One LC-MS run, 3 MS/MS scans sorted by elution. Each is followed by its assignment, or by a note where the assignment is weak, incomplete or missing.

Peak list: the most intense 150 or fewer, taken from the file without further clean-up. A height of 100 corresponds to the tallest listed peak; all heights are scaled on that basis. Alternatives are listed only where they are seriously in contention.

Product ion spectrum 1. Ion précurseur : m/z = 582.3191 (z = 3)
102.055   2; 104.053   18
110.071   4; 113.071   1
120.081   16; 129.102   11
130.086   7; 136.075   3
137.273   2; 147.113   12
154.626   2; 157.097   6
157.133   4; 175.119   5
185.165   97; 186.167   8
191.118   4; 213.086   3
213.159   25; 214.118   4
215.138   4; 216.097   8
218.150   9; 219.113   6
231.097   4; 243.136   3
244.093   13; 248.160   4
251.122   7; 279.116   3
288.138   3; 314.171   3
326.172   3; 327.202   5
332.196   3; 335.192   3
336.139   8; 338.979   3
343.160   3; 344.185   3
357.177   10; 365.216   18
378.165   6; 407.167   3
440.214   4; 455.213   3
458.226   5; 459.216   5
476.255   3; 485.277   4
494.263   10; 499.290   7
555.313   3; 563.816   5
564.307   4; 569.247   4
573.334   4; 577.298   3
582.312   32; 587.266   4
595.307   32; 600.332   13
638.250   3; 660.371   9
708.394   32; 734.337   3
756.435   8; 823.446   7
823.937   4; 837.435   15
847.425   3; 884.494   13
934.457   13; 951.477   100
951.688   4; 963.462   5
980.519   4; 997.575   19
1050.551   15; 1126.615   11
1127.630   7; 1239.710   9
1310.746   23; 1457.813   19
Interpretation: VGMFALELQRPPASTK
P(correct): 99%
Order not fixed by the main ion series: P11-A13
Fragment assignments: 102.055 [imm E] | 104.053 [imm M] | 120.081 [imm F] | 129.102 [a2+] | 130.086 [y1-NH3+] | 147.113 [y1+] | 157.097 [b2+] | 243.136 [y5-H2O++] | 248.160 [y2+] | 288.138 [b3+] | 314.171 [internal ALE] | 332.196 [internal FAL] | 335.192 [y3+] | 336.139 [internal GMF] | 357.177 [internal PAST] | 485.277 [y5-H2O+] | 499.290 [y9++] | 563.816 [y10++] | 564.307 [b10-H2O++] | 600.332 [y6+] | 756.435 [y7+] | 823.446 [y15++] | 884.494 [y8+] | 997.575 [y9+] | 1126.615 [y10+] | 1239.710 [y11+] | 1310.746 [y12+] | 1457.813 [y13+]

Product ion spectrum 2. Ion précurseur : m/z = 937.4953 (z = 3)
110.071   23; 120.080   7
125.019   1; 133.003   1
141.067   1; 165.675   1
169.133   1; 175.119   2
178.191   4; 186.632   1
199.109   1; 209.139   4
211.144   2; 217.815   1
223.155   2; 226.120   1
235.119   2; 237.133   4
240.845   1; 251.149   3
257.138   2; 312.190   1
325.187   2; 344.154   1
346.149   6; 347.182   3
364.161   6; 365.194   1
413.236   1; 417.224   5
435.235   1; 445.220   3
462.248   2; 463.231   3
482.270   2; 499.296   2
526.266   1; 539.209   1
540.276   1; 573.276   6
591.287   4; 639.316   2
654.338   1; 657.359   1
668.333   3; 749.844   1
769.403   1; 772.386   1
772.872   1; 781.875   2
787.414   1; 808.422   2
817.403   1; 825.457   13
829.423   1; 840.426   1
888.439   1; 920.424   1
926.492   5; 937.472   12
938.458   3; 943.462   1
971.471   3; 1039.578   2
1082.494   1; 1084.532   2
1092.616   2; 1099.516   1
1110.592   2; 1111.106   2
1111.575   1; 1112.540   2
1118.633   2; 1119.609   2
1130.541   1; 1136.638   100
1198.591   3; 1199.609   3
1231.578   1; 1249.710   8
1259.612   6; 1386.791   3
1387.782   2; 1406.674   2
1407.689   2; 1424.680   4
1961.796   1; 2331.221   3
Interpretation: EPHVQPVAGTNFFHIPLTPASAPQVR
P(correct): 99%
Order not fixed by the main ion series: E1-H3, P6-V7, A8-N11, P19-A20, S21-A22, P23-V25
Fragment assignments: 110.071 [imm H] | 120.080 [imm F] | 175.119 [y1+] | 199.109 [a2+] | 209.139 [internal HV-CO] | 211.144 [internal IP] | 223.155 [internal HI-CO] | 226.120 [internal QP] | 235.119 [internal PH] | 237.133 [internal HV] | 251.149 [internal HI] | 312.190 [internal PLT] | 325.187 [internal VQP] | 344.154 [internal AGTN] | 346.149 [b3-H2O+] | 364.161 [b3+] | 365.194 [internal HVQ] | 413.236 [y8++] | 435.235 [a4+] | 445.220 [b4-H2O+] | 462.248 [internal PHVQ] | 463.231 [b4+] | 482.270 [y4-NH3+] | 499.296 [y4+] | 540.276 [internal PVAGTN] | 573.276 [b5-H2O+] | 591.287 [b5+] | 639.316 [b12++] | 657.359 [y6+] | 769.403 [b7-H2O+] | 772.386 [b14-H2O++] | 772.872 [b14-NH3++] | 787.414 [b7+] | 808.422 [y8-NH3+] | 825.457 [y8+] | 829.423 [b15-NH3++] | 840.426 [b8-H2O+] | 926.492 [y9+] | 1039.578 [y10+] | 1110.592 [y21++] | 1112.540 [b11-H2O+] | 1118.633 [y11-H2O+] | 1119.609 [y11-NH3+] | 1130.541 [b11+] | 1136.638 [y11+] | 1249.710 [y12+] | 1259.612 [b12-H2O+] | 1386.791 [y13+] | 1406.674 [b13-H2O+] | 1407.689 [b13-H2O+ isotope] | 1424.680 [b13+] | 2331.221 [y22-NH3+]

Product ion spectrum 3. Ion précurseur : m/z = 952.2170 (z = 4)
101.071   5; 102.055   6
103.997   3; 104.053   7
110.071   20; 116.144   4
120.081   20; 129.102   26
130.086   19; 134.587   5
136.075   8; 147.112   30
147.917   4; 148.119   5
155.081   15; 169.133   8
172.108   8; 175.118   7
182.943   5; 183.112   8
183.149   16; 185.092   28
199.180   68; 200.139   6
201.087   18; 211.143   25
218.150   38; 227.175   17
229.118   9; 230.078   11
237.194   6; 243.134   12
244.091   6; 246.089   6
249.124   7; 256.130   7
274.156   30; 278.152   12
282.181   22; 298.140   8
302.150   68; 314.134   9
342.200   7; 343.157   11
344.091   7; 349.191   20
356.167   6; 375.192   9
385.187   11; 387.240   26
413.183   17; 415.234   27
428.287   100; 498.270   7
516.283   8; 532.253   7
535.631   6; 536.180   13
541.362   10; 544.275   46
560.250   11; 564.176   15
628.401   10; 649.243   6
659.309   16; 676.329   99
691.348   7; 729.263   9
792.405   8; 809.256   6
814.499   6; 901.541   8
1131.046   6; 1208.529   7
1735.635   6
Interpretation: LLDNMAEFFRPTEQDLQHGNSM[+15.9949]NSLSSVSLPLAK
P(correct): 45%
Also possible: LLDNM[+15.9949]AEFFRPTEQDLQHGNSMNSLSSVSLPLAK (40%)
Positional isomers that this scan does not fully resolve.
Fragment assignments for the leading candidate: 101.071 [imm Q] | 102.055 [imm E] | 104.053 [imm M] | 110.071 [imm H] | 120.081 [imm F] | 129.102 [y1-H2O+] | 130.086 [y1-NH3+] | 147.112 [y1+] | 199.180 [a2+] | 200.139 [y2-H2O+] | 218.150 [y2+] | 227.175 [b2+] | 282.181 [internal PLA] | 342.200 [b3+] | 343.157 [internal LDN] | 428.287 [y4+] | 541.362 [y5+] | 628.401 [y6+] | 659.309 [b11-NH3++] | 814.499 [y8+] | 901.541 [y9+]

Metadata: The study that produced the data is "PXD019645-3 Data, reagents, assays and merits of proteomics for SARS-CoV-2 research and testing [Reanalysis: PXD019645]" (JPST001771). Recorded for this sample: material: cells. The protein sample was treated with trypsin for digestion. Acquisition was done on Orbitrap Fusion Lumos.